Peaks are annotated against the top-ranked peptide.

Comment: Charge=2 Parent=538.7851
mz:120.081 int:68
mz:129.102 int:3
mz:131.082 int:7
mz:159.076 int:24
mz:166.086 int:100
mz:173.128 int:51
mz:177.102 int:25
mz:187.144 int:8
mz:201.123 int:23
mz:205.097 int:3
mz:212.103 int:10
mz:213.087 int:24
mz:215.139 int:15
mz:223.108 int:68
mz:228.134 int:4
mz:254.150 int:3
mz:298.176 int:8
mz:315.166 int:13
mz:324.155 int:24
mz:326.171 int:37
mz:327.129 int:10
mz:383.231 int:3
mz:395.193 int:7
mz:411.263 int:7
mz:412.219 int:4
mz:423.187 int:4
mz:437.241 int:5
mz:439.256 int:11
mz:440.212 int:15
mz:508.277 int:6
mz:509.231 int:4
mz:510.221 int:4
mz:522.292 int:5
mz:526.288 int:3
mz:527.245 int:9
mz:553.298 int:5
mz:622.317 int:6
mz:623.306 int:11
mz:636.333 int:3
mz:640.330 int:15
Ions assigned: 166.086 -> y1; 223.108 -> y2; 324.155 -> y3; 437.241 -> y4; 201.123 -> b2; 315.166 -> b3; 412.219 -> b4; 527.245 -> b5; 640.330 -> b6; 205.097 -> y2-H2O; 395.193 -> b4-NH3; 509.231 -> b5-H2O; 510.221 -> b5-NH3; 622.317 -> b6-H2O; 623.306 -> b6-NH3; 173.128 -> a2; 131.082 -> int. TG-CO; 159.076 -> int. TG; 187.144 -> int. IT-CO; 212.103 -> int. NP; 213.087 -> int. PD; 215.139 -> int. IT; 228.134 -> int. LN; 326.171 -> int. PDI; 327.129 -> int. NPD; 439.256 -> int. PDII; 440.212 -> int. LNPD; 120.081 -> immonium F
Proposed peptide: SLNPDIITGF 99%
PTMs: none
Monoisotopic mass: 1075.5550 Da
Explained intensity: 88%
Cleavages seen: 8 of 9
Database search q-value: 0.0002
From protein: NADH-ubiquinone oxidoreductase chain 4 (MT-ND4, P03905)
Position in protein: 448-457
Organism: Homo sapiens
Observed mass: 1075.556 Da

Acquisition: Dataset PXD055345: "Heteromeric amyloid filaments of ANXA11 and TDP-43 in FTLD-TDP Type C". Sample: Homo sapiens. The proteins underwent chymotrypsin digestion. MS instrument: Q Exactive Plus | fragmentation: HCD.